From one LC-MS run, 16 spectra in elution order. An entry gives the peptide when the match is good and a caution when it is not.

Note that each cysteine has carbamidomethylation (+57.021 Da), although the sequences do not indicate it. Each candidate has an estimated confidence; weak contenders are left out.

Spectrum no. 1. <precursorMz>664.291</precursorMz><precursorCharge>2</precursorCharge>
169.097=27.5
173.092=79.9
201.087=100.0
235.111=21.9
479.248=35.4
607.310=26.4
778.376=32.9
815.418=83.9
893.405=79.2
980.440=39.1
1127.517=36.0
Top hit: AEFSDGNGASSSAK
P(correct): 90%
What each peak is:
mz,ion
173.092,a2
201.087,b2
235.111,int FS
479.248,y5
607.310,y7
778.376,y9
893.405,y10
980.440,y11
1127.517,y12

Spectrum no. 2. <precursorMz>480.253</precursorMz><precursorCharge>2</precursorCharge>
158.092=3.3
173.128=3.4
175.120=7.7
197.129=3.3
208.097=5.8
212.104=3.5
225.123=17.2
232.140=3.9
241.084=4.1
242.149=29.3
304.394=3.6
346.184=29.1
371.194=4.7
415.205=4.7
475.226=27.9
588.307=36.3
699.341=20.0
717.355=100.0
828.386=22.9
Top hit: LQEIENGR picked at isotope +1
P(correct): 99%
What each peak is:
mz,ion
158.092,y1-NH3
175.120,y1
225.123,b2-NH3
232.140,y2
242.149,b2
346.184,y3
371.194,b3
475.226,y4
588.307,y5
699.341,y6-H2O
717.355,y6
828.386,y7-NH3

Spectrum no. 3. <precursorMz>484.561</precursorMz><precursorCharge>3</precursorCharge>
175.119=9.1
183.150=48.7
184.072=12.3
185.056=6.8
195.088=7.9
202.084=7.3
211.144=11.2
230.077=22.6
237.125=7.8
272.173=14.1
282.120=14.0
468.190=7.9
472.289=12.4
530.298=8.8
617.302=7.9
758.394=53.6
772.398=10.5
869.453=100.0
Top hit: NDASGHPGNESLPR picked at isotope +1
P(correct): 90%
What each peak is:
mz,ion
175.119,y1
183.150,int LP-CO
195.088,int GH
202.084,a2
211.144,int LP
230.077,b2
272.173,y2
282.120,int SGH
472.289,y4
772.398,y7
869.453,y8

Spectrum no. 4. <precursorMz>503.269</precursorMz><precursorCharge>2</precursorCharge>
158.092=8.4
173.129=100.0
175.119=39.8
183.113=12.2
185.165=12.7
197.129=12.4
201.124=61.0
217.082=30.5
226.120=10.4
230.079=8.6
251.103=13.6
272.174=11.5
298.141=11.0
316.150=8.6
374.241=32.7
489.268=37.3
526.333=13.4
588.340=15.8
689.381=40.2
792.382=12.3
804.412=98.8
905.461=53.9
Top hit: VTDTVDNIK picked at isotope +1
P(correct): 99%
What each peak is:
mz,ion
173.129,a2
183.113,b2-H2O
201.124,b2
217.082,int TD
230.079,int DN
298.141,b3-H2O
316.150,b3
374.241,y3
489.268,y4
588.340,y5
689.381,y6
804.412,y7
905.461,y8

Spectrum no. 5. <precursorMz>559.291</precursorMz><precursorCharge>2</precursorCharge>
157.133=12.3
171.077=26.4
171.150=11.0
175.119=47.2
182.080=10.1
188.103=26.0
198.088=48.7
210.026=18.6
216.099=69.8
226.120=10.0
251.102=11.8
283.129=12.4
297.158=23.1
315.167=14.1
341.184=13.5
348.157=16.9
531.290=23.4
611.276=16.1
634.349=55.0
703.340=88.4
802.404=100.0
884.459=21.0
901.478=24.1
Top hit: NTVVGDENLR picked at isotope +1
P(correct): 99%
What each peak is:
mz,ion
175.119,y1
188.103,a2
198.088,b2-H2O
216.099,b2
297.158,b3-H2O
315.167,b3
531.290,y4
703.340,y6
802.404,y7
884.459,y8-NH3
901.478,y8

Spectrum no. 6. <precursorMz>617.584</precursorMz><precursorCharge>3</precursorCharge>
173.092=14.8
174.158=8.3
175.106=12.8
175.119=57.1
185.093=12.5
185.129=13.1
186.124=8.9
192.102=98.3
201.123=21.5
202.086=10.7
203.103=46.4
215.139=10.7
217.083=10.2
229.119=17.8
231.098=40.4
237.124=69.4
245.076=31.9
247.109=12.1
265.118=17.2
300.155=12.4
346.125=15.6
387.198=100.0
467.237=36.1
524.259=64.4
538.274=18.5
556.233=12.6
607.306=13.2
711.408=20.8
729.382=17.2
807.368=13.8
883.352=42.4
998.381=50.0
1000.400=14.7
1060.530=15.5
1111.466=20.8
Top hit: YTTEDELDDEDHPDR picked at isotope +1
P(correct): 99%
What each peak is:
mz,ion
175.106,int TT-CO
175.119,y1
185.093,int TT-H2O
201.123,int LD-CO
203.103,int TT
217.083,int ED-CO
229.119,int LD
231.098,int TE
237.124,a2
245.076,int ED
247.109,b2-H2O
265.118,b2
346.125,int TED
387.198,y3
524.259,y4
556.233,y9(2+)
883.352,y7
998.381,y8
1111.466,y9

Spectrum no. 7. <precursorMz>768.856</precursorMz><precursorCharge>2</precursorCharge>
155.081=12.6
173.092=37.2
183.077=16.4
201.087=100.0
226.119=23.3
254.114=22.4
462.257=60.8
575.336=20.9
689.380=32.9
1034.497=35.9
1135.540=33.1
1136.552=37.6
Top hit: EAAETNCANIDSIK picked at isotope +1
P(correct): 90%
What each peak is:
mz,ion
173.092,a2
183.077,b2-H2O
201.087,b2
254.114,b3-H2O
462.257,y4
575.336,y5
689.380,y6
1034.497,y9
1135.540,y10
1136.552,y10 13C

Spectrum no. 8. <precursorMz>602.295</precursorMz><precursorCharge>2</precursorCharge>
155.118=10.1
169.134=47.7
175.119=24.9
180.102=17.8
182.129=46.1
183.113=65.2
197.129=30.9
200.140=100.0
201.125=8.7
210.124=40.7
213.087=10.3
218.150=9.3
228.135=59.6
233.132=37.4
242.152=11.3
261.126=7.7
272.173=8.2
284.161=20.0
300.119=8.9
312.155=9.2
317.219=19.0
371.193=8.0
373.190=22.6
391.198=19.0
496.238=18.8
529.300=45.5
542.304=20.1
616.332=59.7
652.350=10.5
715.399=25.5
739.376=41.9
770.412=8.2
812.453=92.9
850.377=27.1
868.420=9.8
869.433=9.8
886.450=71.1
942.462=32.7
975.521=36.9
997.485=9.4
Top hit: TSQFSSNIYR picked at isotope +1
P(correct): 85%
What each peak is:
mz,ion
175.119,y1
300.119,b3-NH3
652.350,y5
739.376,y6
868.420,y7-H2O
886.450,y7
997.485,y8-NH3

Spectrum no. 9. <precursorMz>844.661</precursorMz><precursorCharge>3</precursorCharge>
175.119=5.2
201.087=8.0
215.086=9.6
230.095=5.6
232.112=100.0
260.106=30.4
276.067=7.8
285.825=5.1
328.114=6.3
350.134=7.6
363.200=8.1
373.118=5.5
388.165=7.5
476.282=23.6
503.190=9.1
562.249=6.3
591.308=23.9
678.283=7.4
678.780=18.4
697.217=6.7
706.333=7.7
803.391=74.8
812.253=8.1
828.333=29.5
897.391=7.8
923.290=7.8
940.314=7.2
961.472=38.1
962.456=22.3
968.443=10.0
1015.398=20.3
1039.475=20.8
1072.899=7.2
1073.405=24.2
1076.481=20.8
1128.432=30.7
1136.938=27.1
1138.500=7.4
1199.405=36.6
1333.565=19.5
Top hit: CVQDCDVAGGDPCDGTPDDLSTR + a sodium ion in place of a proton (+21.982 Da) (site open)
P(correct): 90%
What each peak is:
mz,ion
175.119,y1
232.112,a2
260.106,b2
276.067,int DC
328.114,int PDD
363.200,y3
373.118,int PCD
388.165,b3
476.282,y4
503.190,b4
591.308,y5
706.333,y6
803.391,y7
828.333,y16(2+)
1015.398,y19(2+)
1072.899,y20(2+)
1076.481,y10
1128.432,y21-NH3(2+)
1136.938,y21(2+)
1199.405,b11
1333.565,y12

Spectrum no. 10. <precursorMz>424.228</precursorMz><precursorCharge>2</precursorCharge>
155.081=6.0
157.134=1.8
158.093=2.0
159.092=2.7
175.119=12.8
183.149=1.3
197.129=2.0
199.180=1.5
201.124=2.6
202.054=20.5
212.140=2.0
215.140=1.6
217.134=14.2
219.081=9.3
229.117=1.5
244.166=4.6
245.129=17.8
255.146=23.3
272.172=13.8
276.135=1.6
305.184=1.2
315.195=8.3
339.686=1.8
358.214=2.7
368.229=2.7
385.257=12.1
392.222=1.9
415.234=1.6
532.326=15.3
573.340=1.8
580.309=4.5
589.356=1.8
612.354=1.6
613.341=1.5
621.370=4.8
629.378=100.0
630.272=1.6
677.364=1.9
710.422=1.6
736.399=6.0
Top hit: AM(+15.99)PFLPR
P(correct): 99%
What each peak is:
mz,ion
155.081,b2-CH4SO
158.093,y1-NH3
175.119,y1
217.134,int PF-CO
219.081,b2
245.129,int PF
255.146,y2-NH3
272.172,y2
315.195,y5(2+)
358.214,int PFL
368.229,y3-NH3
385.257,y3
532.326,y4
612.354,y5-NH3
629.378,y5

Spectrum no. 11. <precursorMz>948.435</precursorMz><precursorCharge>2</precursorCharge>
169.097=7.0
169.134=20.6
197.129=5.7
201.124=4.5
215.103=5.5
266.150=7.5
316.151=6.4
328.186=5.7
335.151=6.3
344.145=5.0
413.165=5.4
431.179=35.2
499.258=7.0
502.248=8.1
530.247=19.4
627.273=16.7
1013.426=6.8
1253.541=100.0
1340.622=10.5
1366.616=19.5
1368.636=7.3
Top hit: SLDDVQCEKDTSWRR picked at isotope +1
P(correct): 40%
Alternative assignments: SLDDVQ(+0.98)CEKDTSWRR - 35%
A deamidated peptide is hard to tell from a heavier isotope of the unmodified one.
What each peak is (first sequence):
mz,ion
201.124,b2
316.151,b3
344.145,int LDD
413.165,b4-H2O
431.179,b4
502.248,a5
530.247,b5

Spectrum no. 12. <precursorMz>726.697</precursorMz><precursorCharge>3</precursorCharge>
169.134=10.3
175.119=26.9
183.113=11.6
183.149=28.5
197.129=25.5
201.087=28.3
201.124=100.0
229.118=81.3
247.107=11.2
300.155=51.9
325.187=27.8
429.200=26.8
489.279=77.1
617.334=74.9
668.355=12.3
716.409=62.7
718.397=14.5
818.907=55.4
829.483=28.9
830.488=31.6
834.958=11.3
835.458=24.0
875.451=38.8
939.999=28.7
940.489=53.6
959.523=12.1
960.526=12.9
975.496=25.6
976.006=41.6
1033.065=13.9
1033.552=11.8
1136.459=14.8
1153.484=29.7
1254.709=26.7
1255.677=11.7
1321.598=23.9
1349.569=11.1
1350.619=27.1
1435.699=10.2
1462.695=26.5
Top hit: DLAEIWDNSSPVIVQGGSLR plus a sodium ion in place of a proton (+21.982 Da), site not determined
P(correct): 90%
What each peak is:
mz,ion
169.134,int PV-CO
175.119,y1
197.129,int PV
201.087,int AE
201.124,a2
229.118,b2
300.155,b3
429.200,b4
489.279,y5
617.334,y6
716.409,y7
818.907,y15(2+)
829.483,y8
875.451,y16(2+)
975.496,y18(2+)
976.006,y18(2+) 13C
1136.459,b10-NH3
1153.484,b10
1462.695,b13

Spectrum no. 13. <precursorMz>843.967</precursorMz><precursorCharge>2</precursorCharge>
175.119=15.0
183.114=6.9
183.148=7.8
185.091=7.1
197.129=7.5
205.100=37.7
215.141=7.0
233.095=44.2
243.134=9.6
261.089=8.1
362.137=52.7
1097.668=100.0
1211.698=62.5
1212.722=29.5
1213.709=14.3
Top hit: TMEINPTNSIIIALR picked at isotope +1
P(correct): 90%
What each peak is:
mz,ion
175.119,y1
205.100,a2
215.141,int EI-CO
233.095,b2
243.134,int EI
261.089,int ME
362.137,b3
1097.668,y10
1211.698,y11

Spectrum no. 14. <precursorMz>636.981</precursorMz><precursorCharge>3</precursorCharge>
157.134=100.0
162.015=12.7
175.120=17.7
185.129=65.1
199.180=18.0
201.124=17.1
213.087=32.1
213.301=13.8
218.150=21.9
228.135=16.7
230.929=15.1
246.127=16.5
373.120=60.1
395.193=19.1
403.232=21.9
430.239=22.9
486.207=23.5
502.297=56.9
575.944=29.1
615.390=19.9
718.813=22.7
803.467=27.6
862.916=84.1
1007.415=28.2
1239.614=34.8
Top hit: LAPDCIGEEVSTLVNAAK with a sodium ion in place of a proton (+21.982 Da); the site is not settled
P(correct): 40%
What each peak is:
mz,ion
157.134,a2
185.129,b2
201.124,y2-NH3
213.087,int PD
218.150,y2
373.120,int PDC
403.232,y4
486.207,int PDCI
502.297,y5
615.390,y6
803.467,y8
862.916,y16(2+)
1007.415,b9
1239.614,y12

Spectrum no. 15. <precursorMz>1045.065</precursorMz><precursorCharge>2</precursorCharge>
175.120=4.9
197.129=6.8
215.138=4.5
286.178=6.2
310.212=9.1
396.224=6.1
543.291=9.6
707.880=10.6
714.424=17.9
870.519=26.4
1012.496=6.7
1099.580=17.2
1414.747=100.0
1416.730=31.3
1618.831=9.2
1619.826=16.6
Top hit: LTLAAGFPFANDGVAALQGVR picked at isotope +1
P(correct): 90%
What each peak is:
mz,ion
175.120,y1
197.129,b2-H2O
215.138,b2
286.178,int TLA
310.212,b3-H2O
707.880,y14(2+)
714.424,y7
870.519,y9
1099.580,y11
1414.747,y14
1618.831,y16
1619.826,y16 13C

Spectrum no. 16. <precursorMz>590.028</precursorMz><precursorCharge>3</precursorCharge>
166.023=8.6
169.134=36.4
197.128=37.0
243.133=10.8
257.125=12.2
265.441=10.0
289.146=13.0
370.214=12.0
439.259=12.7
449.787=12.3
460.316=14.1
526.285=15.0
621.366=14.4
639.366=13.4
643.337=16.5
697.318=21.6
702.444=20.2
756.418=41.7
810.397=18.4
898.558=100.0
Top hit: VSSIQQLIPVLESIIK picked at isotope +1
P(correct): 90%
What each peak is:
mz,ion
169.134,int PV-CO
197.128,int PV
243.133,int LE
257.125,int QQ
439.259,int PVLE
449.787,y8(2+)
460.316,y4
526.285,int PVLES
643.337,b6
702.444,y6
756.418,b7
898.558,y8

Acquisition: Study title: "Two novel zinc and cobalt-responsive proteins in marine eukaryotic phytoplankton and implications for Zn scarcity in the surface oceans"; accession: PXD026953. Experimental condition: organism: Thalassiosira pseudonana; strain: CCMP1335; material: whole cells; treatment: cobalt added (no zinc); time: log phase; medium: EDTA-buffered trace metal seawater medium. The enzyme used for digestion was trypsin. Acquisition instrument: Q Exactive.